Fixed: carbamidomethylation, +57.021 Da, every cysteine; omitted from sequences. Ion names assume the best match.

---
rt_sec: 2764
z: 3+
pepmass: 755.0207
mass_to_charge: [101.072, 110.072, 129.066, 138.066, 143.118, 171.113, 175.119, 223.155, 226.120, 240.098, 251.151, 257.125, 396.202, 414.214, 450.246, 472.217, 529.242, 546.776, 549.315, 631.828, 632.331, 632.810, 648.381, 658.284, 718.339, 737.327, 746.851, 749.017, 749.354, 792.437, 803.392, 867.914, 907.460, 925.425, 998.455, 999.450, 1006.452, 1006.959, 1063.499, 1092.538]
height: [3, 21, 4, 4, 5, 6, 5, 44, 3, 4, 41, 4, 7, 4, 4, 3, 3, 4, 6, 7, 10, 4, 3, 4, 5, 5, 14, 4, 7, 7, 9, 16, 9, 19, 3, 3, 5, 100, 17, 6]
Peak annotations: 110.072 imm(H) | 143.118 int(LG-CO) | 171.113 int(LG) | 175.119 y1 | 223.155 a2 | 251.151 b2 | 396.202 b3-H2O | 414.214 b3 | 529.242 b4 | 632.810 y12++ | 658.284 b5 | 718.339 y14++ | 746.851 y15++ | 749.017 p-H2O+++ | 749.354 p-NH3+++ | 803.392 y16++ | 867.914 y17++ | 925.425 y18++ | 998.455 y19-NH3++ | 999.450 b9 | 1006.959 y19++ | 1063.499 y20++
Matches:
1) HIYDELGGNPGSTSAATCTRR (strong, 90%)
Formula: C92H147N31O34S
Calculated mass: 2262.0447 Da
Error: -2.0 ppm
Matched intensity: 78%
Backbone bonds with an ion: 9 of 20
Protein match: AT-rich interactive domain-containing protein 5B (ARID5B, Q14865)
Protein positions: 376-396
Order not shown by the fragments: G8-N9, P10-R20

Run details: The sample derives from Homo sapiens. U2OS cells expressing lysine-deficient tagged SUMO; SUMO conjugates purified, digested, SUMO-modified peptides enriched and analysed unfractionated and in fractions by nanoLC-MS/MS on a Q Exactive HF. Sample conditions: strain: U2OS; material: cells; method: Q Exactive HF. Proteolysis was carried out with trypsin. Fragmentation method: HCD.